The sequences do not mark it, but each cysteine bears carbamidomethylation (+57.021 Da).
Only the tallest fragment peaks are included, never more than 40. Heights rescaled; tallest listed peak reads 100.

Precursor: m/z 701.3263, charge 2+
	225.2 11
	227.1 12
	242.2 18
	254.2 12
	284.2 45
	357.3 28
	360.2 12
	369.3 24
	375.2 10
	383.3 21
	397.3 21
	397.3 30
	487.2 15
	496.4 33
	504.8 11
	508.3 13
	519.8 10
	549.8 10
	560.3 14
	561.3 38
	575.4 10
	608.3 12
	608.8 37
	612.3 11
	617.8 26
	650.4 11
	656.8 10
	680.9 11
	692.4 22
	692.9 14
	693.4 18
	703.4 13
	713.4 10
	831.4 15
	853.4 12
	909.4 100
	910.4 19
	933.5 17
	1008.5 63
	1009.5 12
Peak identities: b3 357.3, prec-H2O++ 692.4, b2 242.2, y4 508.3, b2-NH3 225.2, y3-H2O 375.2
Sequences that fit:
1. KLDYTSWDMSR [95%]
Mods: none | Elemental formula: C61H92N16O20S | Theoretical neutral mass: 1400.6395 Da | Cleavages seen: 3 of 10 | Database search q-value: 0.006 | Precursor neutral mass: 1400.638 Da

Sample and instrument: The sample was taken from Saccharomyces cerevisiae. The sample: strain: BY4741; material: isolated vacuoles; genotype: vps35 deletion; time: stationary phase. The proteins underwent trypsin digestion. MS2 resolution: low (0.5 m/z tolerance).